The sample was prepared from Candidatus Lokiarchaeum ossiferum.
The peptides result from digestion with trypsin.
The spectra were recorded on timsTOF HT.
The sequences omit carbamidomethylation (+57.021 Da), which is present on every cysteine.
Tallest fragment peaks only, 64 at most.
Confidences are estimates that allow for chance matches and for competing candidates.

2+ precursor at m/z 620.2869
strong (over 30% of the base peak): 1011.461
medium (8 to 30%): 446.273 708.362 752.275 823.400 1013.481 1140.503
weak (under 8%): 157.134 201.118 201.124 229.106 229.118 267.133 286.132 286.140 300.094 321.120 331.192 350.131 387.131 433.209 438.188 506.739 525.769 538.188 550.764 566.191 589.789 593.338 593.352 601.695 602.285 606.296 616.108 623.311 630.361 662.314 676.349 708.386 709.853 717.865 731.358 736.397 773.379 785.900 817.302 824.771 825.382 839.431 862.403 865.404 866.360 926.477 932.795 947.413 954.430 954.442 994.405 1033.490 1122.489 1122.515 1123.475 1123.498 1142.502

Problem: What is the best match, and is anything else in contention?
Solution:
1. VEGMDDFWLK (prob. 0.99)

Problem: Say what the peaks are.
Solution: 446.273 y3, 593.338 y4, 823.400 y6, 954.442 y7, 1011.461 y8, 1140.503 y9, 229.118 b2, 286.140 b3, 1122.489 y9-H2O, 1123.475 y9-NH3, 201.124 a2, 1123.498 y9-H2O M+1

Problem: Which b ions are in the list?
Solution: b2 and b3.

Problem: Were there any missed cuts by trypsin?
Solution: No, none.

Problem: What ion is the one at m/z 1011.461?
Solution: m/z 1011.461 corresponds to y8, i.e. the last 8 residues (GMDDFWLK), charge 1+.

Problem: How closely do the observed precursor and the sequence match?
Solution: Using the theoretical m/z of 620.2894, one obtains an error of -4.0 ppm.